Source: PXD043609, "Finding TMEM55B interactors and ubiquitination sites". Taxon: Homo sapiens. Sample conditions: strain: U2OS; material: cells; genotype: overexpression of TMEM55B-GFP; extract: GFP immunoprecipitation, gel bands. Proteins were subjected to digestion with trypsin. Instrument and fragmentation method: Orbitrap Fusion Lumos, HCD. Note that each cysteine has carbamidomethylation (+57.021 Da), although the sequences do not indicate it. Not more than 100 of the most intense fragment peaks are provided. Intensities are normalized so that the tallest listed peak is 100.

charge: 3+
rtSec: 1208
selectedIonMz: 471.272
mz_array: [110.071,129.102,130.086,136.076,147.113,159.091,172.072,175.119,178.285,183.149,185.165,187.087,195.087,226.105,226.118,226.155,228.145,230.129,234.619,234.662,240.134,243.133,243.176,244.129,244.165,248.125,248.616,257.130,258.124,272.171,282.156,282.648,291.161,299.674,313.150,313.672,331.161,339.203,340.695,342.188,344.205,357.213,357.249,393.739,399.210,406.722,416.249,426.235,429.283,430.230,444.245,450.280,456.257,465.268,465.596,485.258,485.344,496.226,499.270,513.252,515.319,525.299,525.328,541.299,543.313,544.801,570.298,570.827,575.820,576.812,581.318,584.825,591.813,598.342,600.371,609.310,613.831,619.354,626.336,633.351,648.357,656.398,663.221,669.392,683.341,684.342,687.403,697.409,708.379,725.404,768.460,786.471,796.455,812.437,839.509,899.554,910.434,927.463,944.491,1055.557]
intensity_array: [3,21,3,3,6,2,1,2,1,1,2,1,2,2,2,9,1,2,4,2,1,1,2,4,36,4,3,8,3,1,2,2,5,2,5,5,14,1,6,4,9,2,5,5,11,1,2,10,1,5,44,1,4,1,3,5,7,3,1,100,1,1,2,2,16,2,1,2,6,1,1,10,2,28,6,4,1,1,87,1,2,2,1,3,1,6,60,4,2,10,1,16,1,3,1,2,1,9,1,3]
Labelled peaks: 147.11 [y1 +K], 244.17 [y2 +P], 357.25 [y3 +I], 485.34 [y4 +K], 243.18 [y4 2+], 600.37 [y5 +D], 687.40 [y6 +S], 344.21 [y6 2+], 786.47 [y7 +V], 393.74 [y7 2+], 899.55 [y8 +L], 450.28 [y8 2+], 228.15 [b2 +RA], 342.19 [b3 +N], 399.21 [b4 +G], 513.25 [b5 +N], 257.13 [b5 2+], 626.34 [b6 +L], 313.67 [b6 2+], 725.40 [b7 +V], 812.44 [b8 +S], 406.72 [b8 2+], 927.46 [b9 +D], 1055.56 [b10 +K], 584.83 [b11 2+ +I], 633.35 [b12 2+ +P], 129.10 [y1-H2O], 130.09 [y1-NH3], 226.16 [y2-H2O], 234.66 [y4-NH3 2+], 669.39 [y6-H2O], 768.46 [y7-H2O], 619.35 [y12-H2O 2+], 496.23 [b5-NH3], 248.13 [b5-H2O 2+], 248.62 [b5-NH3 2+], 609.31 [b6-NH3], 708.38 [b7-NH3], 910.43 [b9-NH3], 575.82 [b11-H2O 2+], 485.26 [a5], 598.34 [a6], 697.41 [a7], 465.27 [parent-H2O 3+], 465.60 [parent-NH3 3+], 172.07 [internal NG], 244.13 [internal DK], 313.15 [internal SDK-H2O], 331.16 [internal SDK], 357.21 [internal DKI], 430.23 [internal VSDK], 444.25 [internal SDKI]
ID: RANGNLVSDKIPK - confident
Modified residues: none
Chemical formula: C60H106N20O19
Calculated mass: 1410.7943 Da
Explained intensity: 83%
Protein match: Protein mono-ADP-ribosyltransferase PARP14 (PARP14, Q460N5)
Taxon: Homo sapiens
Measured neutral mass: 1410.794 Da
Residues the ladder does not order: R1-A2